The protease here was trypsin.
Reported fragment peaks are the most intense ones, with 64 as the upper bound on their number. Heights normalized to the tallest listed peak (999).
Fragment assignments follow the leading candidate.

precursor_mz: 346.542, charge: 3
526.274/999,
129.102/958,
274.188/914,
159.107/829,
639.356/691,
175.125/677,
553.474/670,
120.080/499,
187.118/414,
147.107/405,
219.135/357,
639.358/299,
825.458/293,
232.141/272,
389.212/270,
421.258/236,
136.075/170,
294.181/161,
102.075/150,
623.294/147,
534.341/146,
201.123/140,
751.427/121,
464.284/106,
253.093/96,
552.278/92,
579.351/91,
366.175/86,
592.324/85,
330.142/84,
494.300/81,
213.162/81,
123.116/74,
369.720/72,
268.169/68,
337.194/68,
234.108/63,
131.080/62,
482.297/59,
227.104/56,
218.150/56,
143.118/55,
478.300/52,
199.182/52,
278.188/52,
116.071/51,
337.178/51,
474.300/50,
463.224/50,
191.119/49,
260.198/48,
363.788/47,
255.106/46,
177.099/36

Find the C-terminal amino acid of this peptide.
Arginine, R.

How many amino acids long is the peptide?
It has 9 residues.

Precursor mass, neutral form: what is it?
1036.604 Da, i.e. (m/z − 1.00728) × 3.

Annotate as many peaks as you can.
y2	274.188
y3	389.212
y4	526.274
y5	639.358
y6^2	369.720
y7	825.458
b2	213.162
int LHD	366.175

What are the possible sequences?
LVSVLHDVR, 99%

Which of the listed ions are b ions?
b2.

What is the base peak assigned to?
m/z 526.274 corresponds to y4, i.e. the last 4 residues (HDVR), charge 1+.

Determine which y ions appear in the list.
y2, y3, y4, y5, y6 and y7.

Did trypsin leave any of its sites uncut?
None were missed.